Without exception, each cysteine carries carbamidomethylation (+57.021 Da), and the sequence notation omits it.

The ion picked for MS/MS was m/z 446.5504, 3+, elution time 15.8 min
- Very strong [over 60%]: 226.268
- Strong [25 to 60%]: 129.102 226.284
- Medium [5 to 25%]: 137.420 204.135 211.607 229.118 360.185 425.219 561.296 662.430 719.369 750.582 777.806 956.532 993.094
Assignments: 204.14: y2 +GK | 561.30: y5 +DNK | 719.37: y7 +GT | 360.19: y7 2+ | 129.10: y1-H2O | 425.22: parent-CH4SO 3+
Possible sequences:
* M[+15.9949]KDLDGTDNKGK: probable, 90%
PTMs: oxidation on M1 | Molecular formula: C53H92N16O22S | Calculated monoisotopic mass: 1336.6293 Da | Bond coverage: 3 of 11 | Precursor neutral mass: 1336.629 Da | Order not fixed by the main ion series: M1-D5, G6-T7, D8-K10, G11-K12

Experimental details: The study's record names Synechocystis sp. PCC 6803 and Chlamydomonas reinhardtii. The sample: extract: co-immunoprecipitation eluate, in-gel trypsin digest. Protease used: trypsin. The experiment used HCD for fragmentation.